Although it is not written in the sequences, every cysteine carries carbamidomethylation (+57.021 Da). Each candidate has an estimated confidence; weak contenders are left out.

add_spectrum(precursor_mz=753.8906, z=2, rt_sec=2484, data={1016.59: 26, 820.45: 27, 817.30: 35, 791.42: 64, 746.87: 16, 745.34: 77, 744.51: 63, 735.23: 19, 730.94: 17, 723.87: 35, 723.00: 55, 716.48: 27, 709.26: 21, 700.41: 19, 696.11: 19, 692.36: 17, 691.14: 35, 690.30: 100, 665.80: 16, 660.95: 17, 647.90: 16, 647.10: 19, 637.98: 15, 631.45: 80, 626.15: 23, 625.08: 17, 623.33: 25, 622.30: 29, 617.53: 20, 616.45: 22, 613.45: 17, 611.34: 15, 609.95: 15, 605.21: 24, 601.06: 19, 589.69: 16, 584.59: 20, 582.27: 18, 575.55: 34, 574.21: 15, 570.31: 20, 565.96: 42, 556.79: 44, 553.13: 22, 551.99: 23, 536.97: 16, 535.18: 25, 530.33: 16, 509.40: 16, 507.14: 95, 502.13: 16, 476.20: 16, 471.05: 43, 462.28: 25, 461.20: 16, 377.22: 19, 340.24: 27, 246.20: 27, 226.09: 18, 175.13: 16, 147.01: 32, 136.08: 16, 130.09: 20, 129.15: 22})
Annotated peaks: {"129.15": "y(1)-H2O", "136.08": "imm. Y", "147.01": "y(1)", "246.20": "y(2)", "377.22": "b(3) or y(3)", "476.20": "b(4)", "565.96": "y(10)²⁺ or b(10)²⁺", "575.55": "b(5)", "631.45": "b(11)²⁺", "690.30": "b(6)", "691.14": "b(6) isotope", "716.48": "y(6)", "744.51": "p-H2O²⁺", "791.42": "b(7)", "817.30": "y(7)", "1016.59": "b(9)"}
Top candidate: GRYVVDTPQNMVK
Chance of being right: 99%
Chemical formula: C65H107N19O20S | Calculated monoisotopic mass: 1505.7660 Da | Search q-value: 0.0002 | Measured neutral mass: 1505.767 Da

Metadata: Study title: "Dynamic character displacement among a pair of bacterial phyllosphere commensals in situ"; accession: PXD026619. Species listed for the study: Rhizobium sp. Leaf68 and Sphingomonas sp. Leaf257. Two leaf commensal bacteria, Sphingomonas Leaf257 and Rhizobium Leaf68, were recovered from Arabidopsis phyllosphere after mono- or co-colonization and their proteomes compared. Growth on agar served as a reference to in planta conditions. The aim was to test whether co-occurrence shifts proteome allocation. Protease used: trypsin. The instrument in this experiment was Orbitrap Fusion; ions were fragmented by HCD. MS2 resolution: low (0.5 m/z tolerance).